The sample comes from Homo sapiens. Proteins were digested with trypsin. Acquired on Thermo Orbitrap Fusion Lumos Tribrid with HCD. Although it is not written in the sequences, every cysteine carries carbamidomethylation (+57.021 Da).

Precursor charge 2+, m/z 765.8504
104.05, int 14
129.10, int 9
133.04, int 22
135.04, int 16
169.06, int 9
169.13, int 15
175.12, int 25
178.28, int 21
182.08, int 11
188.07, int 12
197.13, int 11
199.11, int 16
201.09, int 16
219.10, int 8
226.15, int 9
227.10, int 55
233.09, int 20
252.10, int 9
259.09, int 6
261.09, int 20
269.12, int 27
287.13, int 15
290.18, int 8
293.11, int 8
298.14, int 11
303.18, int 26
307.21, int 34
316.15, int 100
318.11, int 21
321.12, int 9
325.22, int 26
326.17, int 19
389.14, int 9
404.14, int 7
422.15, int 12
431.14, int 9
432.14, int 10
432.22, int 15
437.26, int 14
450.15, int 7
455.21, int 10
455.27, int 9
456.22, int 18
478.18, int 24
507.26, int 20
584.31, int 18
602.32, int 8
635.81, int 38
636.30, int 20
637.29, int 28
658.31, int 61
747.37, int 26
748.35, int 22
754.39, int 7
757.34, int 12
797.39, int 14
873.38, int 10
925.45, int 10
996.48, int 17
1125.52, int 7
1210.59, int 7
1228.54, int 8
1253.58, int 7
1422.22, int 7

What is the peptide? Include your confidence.
MEGAEAQRPEEAGR
P(correct): 99%

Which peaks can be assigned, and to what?
175.12,y(1)
303.18,y(3)
432.22,y(4)
658.31,y(6)
507.26,y(9)^2
635.81,y(12)^2
261.09,b(2)
318.11,b(3)
873.38,b(8)
797.39,y(7)-17
925.45,y(8)-17
996.48,y(9)-17
1125.52,y(10)-17
1253.58,y(12)-17
233.09,a(2)
757.34,precursor-17^2
104.05,immonium M

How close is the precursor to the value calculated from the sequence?
Since the calculated m/z is 765.8519, the error works out to -2.0 ppm.

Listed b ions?
b2, b3 and b8.

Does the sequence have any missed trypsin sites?
None were missed.

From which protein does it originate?
Pentraxin-related protein PTX3 (PTX3, P26022), residues 134 to 147.